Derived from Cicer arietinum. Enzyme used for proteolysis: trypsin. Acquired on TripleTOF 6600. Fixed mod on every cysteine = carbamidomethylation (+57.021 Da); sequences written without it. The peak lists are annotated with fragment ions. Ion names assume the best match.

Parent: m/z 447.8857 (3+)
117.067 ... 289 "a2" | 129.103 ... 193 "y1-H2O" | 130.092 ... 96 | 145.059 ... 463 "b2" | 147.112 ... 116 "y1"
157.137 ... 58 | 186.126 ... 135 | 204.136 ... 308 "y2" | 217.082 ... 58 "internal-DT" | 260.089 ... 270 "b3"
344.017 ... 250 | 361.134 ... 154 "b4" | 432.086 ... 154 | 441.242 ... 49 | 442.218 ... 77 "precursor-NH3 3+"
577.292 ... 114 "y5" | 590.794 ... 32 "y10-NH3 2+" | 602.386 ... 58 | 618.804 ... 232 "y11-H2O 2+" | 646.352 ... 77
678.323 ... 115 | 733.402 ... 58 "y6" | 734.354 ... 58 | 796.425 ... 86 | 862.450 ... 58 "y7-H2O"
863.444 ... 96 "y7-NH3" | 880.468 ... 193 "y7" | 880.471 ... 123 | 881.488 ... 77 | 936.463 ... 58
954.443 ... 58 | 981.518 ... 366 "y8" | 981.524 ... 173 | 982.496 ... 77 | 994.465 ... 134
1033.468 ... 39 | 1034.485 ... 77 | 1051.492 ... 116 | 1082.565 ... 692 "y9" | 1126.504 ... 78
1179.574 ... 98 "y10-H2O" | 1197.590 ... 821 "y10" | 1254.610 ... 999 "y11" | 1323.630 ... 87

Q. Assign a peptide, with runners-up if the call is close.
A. SGDTTFRPFEGK
How sure: high

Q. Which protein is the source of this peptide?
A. ornithine carbamoyltransferase (LOC101498623, A0A1S2Y883), residues 91 to 102.